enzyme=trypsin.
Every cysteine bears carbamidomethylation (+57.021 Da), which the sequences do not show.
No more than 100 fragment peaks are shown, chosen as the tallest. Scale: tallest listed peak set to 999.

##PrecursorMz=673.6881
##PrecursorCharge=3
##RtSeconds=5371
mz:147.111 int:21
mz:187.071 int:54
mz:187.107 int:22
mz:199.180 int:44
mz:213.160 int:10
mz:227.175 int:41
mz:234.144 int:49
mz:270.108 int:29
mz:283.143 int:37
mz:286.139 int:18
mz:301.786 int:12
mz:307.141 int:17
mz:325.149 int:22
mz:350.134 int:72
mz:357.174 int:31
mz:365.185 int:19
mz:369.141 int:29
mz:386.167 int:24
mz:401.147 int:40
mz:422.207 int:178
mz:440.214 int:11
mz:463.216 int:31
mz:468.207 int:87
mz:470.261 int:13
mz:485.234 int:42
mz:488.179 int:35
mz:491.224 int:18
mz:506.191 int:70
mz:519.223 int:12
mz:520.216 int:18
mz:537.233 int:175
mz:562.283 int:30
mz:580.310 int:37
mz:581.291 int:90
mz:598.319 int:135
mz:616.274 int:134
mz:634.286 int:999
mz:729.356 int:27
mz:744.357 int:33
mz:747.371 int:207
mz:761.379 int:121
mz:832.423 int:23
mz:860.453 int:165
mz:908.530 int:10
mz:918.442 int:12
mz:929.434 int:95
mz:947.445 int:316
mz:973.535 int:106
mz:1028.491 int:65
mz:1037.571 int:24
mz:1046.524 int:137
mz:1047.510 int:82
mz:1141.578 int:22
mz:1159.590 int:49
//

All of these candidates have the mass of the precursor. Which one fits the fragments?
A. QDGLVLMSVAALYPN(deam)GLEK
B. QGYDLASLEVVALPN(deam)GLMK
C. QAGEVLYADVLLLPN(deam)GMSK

C fits best.

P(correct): 0.99
What each peak is: y1 = 147.111; y2 = 234.144; y3 = 365.185; y4 = 422.207; y5 = 537.233; y6 = 634.286; y7 = 747.371; y8 = 860.453; y9 = 973.535; b4 = 386.167; b5 = 485.234; b6 = 598.319; b7 = 761.379; b8 = 832.423; b9 = 947.445; b10 = 1046.524; b11 = 1159.590; y5-18 = 519.223; y6-18 = 616.274; y7-18 = 729.356; b4-17 = 369.141; b5-17 = 468.207; b6-18 = 580.310; b6-17 = 581.291; b7-17 = 744.357; b9-18 = 929.434; b10-18 = 1028.491; b11-18 = 1141.578; internal GE = 187.071; internal LL-28 = 199.180; internal VL = 213.160; internal LL = 227.175; internal PN(deam)G = 270.108; internal GEV = 286.139; internal YAD = 350.134; internal AGEV = 357.174; internal PN(deam)GM = 401.147; internal LYAD = 463.216; internal PN(deam)GMS = 488.179